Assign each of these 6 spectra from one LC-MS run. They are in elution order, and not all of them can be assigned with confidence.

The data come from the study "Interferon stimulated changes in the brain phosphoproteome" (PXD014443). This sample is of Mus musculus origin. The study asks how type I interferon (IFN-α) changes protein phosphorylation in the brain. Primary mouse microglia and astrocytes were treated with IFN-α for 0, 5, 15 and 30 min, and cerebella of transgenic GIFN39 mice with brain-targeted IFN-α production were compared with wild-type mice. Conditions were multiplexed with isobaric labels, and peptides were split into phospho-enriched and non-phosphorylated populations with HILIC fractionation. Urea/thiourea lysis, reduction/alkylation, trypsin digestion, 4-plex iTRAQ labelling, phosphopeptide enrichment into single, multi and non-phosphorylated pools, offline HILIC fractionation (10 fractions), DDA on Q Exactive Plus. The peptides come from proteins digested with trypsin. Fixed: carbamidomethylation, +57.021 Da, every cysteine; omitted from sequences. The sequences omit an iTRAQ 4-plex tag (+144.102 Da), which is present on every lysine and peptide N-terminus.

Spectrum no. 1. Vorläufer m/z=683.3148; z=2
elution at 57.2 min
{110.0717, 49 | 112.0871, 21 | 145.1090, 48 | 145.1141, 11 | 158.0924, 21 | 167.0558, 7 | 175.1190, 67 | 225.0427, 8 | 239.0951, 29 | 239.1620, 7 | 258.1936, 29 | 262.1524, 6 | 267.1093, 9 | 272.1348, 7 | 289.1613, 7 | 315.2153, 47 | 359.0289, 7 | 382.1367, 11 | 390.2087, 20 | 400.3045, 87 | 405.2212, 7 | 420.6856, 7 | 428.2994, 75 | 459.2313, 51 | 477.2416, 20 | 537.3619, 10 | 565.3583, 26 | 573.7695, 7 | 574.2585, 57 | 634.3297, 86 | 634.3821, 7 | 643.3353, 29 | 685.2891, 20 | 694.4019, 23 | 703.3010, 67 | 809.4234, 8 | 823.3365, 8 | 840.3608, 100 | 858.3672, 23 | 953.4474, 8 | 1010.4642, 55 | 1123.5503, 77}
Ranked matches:
  LGIHEDS[Phospho]TNR (prob. 95%)
Matched intensity: 79% | Backbone bonds with an ion: 9 of 9 | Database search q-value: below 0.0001 | Observed mass: 1364.615 Da
Peaks accounted for: 840.3608 (y7-H3PO4); 400.3045 (a3); 634.3297 (precursor-H3PO4++); 428.2994 (b3); 703.3010 (y6-H3PO4); 175.1190 (y1); 574.2585 (y5-H3PO4); 1010.4642 (y9-H3PO4); 459.2313 (y4-H3PO4); 110.0717 (Imm-H); 145.1090 (whole tag); 315.2153 (b2); 258.1936 (b1); 565.3583 (b4); 694.4019 (b5); 158.0924 (y1-NH3); 112.0871 (Imm-R-NH3); 390.2087 (y3); 382.1367 (int HED); 537.3619 (a4); 267.1093 (int HE); 953.4474 (y8-H3PO4); 809.4234 (b6); 272.1348 (y2-NH3); 289.1613 (y2); 405.2212 (b6++); 420.6856 (y7-H3PO4++)

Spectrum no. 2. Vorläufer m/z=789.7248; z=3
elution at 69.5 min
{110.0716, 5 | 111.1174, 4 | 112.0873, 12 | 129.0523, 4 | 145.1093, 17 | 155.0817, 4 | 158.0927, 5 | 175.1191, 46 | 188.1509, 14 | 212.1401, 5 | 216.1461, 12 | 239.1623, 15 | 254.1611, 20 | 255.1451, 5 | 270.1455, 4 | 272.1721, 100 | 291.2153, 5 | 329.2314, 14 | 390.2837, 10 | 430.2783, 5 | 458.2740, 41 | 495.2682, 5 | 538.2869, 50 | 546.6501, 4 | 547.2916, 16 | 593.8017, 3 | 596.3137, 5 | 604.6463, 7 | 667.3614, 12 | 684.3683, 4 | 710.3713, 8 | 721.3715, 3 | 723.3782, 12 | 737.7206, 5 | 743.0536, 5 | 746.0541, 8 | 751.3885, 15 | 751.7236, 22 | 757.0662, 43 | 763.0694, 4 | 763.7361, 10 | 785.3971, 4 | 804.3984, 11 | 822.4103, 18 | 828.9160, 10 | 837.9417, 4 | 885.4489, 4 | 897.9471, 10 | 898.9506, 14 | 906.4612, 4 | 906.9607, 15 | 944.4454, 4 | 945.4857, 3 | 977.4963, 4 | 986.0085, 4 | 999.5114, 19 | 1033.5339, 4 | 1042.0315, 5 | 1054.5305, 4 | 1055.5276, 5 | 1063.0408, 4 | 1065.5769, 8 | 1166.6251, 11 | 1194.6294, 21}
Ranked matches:
  ALEPEQPREPRPETPGS[Phospho]PR (prob. 98%)
Matched intensity: 62% | Backbone bonds with an ion: 8 of 18 | Observed mass: 2366.153 Da
Peaks accounted for: 272.1721 (y2); 538.2869 (y10-H3PO4++); 175.1191 (y1); 757.0662 (precursor-H3PO4+++); 458.2740 (b3); 1194.6294 (b9); 254.1611 (y2-H2O); 999.5114 (b17-H3PO4++); 822.4103 (y8-H3PO4); 145.1093 (whole tag); 188.1509 (a1); 329.2314 (b2); 112.0873 (Imm-R-NH3); 216.1461 (b1); 1166.6251 (a9); 1065.5769 (b8); 255.1451 (y2-NH3); 596.3137 (y6-H3PO4); 430.2783 (a3); 495.2682 (y5-H3PO4); 158.0927 (y1-NH3); 906.4612 (y16-H3PO4++); 684.3683 (b5); 155.0817 (int PG)

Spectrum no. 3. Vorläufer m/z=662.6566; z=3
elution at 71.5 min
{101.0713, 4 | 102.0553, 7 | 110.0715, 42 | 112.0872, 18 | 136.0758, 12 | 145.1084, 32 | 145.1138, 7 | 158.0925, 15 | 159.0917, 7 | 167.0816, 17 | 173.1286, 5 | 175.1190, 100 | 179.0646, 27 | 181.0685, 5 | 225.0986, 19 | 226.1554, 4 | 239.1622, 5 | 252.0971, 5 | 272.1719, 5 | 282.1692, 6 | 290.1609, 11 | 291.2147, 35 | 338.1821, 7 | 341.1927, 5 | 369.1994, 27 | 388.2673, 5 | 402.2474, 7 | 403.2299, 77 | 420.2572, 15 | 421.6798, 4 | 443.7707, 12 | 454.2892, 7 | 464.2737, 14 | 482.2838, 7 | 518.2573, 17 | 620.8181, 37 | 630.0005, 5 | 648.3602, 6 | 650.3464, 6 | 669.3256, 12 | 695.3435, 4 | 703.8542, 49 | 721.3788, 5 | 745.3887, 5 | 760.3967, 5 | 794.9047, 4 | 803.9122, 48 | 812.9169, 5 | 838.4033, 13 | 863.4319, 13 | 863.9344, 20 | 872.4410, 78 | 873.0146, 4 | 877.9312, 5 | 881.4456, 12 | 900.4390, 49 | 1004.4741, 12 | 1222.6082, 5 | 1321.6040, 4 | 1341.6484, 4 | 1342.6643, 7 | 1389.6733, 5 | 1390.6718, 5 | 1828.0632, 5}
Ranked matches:
  HSLPS[Phospho]PSRPGVEDVER (prob. 98%)
Matched intensity: 56% | Backbone bonds with an ion: 8 of 15 | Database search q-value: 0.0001 | Observed mass: 1984.948 Da
Peaks accounted for: 175.1190 (y1); 403.2299 (y3); 703.8542 (y13-H3PO4++); 900.4390 (y8); 803.9122 (y15-H3PO4++); 110.0715 (Imm-H); 620.8181 (y11++); 145.1084 (whole tag); 369.1994 (b2); 112.0872 (Imm-R-NH3); 518.2573 (y4); 158.0925 (y1-NH3); 464.2737 (b3-H2O); 454.2892 (a3); 482.2838 (b3); 102.0553 (Imm-E); 282.1692 (b1); 648.3602 (b5-H3PO4); 630.0005 (precursor-H3PO4+++); 341.1927 (int PSR); 760.3967 (y14-H3PO4++)

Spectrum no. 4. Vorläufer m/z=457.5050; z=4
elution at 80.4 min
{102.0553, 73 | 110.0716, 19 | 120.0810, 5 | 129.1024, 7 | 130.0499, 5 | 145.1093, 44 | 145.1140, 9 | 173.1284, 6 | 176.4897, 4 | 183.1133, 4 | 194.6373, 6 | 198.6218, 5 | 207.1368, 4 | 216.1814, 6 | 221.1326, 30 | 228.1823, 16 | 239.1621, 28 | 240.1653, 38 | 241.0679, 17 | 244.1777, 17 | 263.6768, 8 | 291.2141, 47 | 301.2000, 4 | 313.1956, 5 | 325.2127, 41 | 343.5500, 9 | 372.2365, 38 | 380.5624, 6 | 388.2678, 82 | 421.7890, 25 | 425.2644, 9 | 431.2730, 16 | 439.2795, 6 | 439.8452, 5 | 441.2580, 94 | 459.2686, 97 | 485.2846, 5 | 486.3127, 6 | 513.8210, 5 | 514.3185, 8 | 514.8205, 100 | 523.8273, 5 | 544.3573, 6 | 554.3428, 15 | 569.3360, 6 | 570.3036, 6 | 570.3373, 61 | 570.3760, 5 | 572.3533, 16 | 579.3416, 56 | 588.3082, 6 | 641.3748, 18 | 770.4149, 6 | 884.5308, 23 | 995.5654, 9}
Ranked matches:
  VQSLEGEKLS[Phospho]PK (prob. 99%)
Matched intensity: 63% | Backbone bonds with an ion: 6 of 11 | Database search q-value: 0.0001 | Observed mass: 1825.991 Da
Peaks accounted for: 514.8205 (y7-H3PO4++); 459.2686 (b3); 441.2580 (b3-H2O); 388.2678 (y2); 102.0553 (Imm-E); 579.3416 (y8-H3PO4++); 291.2141 (y1); 145.1093 (whole tag); 372.2365 (b2); 421.7890 (y5-H3PO4++); 244.1777 (b1); 572.3533 (b4); 431.2730 (a3); 554.3428 (b4-H2O); 194.6373 (y2++); 216.1814 (a1); 588.3082 (int EGEK); 544.3573 (a4); 486.3127 (y6-H3PO4++); 570.3760 (y4-H3PO4)

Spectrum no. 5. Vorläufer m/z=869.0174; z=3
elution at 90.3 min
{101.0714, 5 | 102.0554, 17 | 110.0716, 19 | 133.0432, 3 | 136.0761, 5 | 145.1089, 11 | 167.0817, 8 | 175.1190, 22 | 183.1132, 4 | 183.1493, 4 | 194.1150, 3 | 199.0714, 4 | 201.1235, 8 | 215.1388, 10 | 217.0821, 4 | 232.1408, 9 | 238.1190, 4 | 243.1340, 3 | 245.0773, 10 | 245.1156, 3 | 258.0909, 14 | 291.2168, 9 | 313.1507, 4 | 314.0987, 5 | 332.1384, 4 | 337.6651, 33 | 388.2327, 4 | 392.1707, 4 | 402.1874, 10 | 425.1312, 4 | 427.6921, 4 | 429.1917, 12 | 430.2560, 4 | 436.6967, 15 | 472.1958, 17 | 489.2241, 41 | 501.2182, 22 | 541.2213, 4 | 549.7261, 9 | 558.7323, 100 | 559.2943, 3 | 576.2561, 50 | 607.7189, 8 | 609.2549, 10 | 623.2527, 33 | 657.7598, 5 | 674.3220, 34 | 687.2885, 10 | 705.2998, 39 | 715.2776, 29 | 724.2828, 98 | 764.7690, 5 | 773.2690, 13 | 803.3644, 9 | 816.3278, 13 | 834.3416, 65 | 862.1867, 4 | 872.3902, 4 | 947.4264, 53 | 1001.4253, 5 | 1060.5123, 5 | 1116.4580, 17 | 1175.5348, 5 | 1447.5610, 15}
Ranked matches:
  EREDES[Phospho]EDESDILEESPCGR (prob. 99%)
Matched intensity: 83% | Backbone bonds with an ion: 15 of 19 | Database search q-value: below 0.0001 | Observed mass: 2604.030 Da
Peaks accounted for: 558.7323 (b8-H3PO4++); 724.2828 (b11-H3PO4++); 834.3416 (y7); 947.4264 (y8); 576.2561 (y5); 489.2241 (y4); 705.2998 (y6); 674.3220 (b4); 623.2527 (b9-H3PO4++); 337.6651 (b4++); 175.1190 (y1); 501.2182 (b7-H3PO4++); 102.0554 (Imm-E); 1116.4580 (b8-H3PO4); 472.1958 (y4-NH3); 1447.5610 (b11-H3PO4); 436.6967 (b6-H3PO4++); 258.0909 (int PC); 816.3278 (y7-H2O); 773.2690 (b11++); 145.1089 (whole tag); 687.2885 (y6-H2O); 245.0773 (int ED); 402.1874 (b5++); 215.1388 (int LE-CO); 803.3644 (b5); 232.1408 (y2); 607.7189 (b8++); 1060.5123 (y9); 1001.4253 (b7-H3PO4); 1175.5348 (y10); 392.1707 (y3); 217.0821 (int ES); 199.0714 (int ES-H2O); 872.3902 (b6-H3PO4); 430.2560 (b2); 245.1156 (y4++); 133.0432 (Imm-C(cam)); 243.1340 (int LE); 559.2943 (b3)

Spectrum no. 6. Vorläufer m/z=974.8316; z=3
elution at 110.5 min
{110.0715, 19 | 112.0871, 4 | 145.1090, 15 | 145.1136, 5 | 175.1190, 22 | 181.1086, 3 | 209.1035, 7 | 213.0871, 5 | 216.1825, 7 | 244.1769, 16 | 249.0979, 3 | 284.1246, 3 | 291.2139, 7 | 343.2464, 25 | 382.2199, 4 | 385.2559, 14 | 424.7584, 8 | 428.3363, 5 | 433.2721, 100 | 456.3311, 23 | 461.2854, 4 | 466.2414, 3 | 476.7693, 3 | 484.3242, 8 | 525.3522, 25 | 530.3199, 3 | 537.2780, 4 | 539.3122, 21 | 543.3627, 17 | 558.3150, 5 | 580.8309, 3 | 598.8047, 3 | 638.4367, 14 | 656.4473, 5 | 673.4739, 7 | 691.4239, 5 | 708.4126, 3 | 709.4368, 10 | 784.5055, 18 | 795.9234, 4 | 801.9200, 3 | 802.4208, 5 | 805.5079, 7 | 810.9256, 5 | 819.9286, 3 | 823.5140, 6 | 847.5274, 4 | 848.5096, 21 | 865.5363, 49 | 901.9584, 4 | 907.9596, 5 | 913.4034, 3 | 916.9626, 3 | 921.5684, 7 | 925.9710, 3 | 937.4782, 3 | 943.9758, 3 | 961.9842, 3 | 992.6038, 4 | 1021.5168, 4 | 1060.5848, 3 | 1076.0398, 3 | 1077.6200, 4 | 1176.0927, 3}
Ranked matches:
  VVLSLQHAPDATSNST[Phospho]PDPQRVPLR (prob. 80%)
Observed mass: 2921.473 Da
Peaks accounted for: 433.2721 (y7++); 865.5363 (y7); 343.2464 (b2); 525.3522 (b4-H2O); 456.3311 (b3); 175.1190 (y1); 848.5096 (y7-NH3); 539.3122 (y9++); 110.0715 (Imm-H); 784.5055 (b6); 543.3627 (b4); 244.1769 (b1); 145.1090 (whole tag); 385.2559 (y3); 638.4367 (b5-H2O); 484.3242 (y4); 424.7584 (y7-NH3++); 209.1035 (int HA); 216.1825 (a1); 921.5684 (b7); 428.3363 (a3); 691.4239 (int PQRVPL); 213.0871 (int PD); 656.4473 (b5); 810.9256 (y15-H3PO4++); 461.2854 (b7++); 992.6038 (b8); 1077.6200 (y9); 112.0871 (Imm-R-NH3); 382.2199 (int PQR); 1060.5848 (y9-NH3); 916.9626 (y17-H3PO4++); 181.1086 (int HA-CO); 580.8309 (y10-H3PO4++); 466.2414 (int SLQH); 284.1246 (int APD)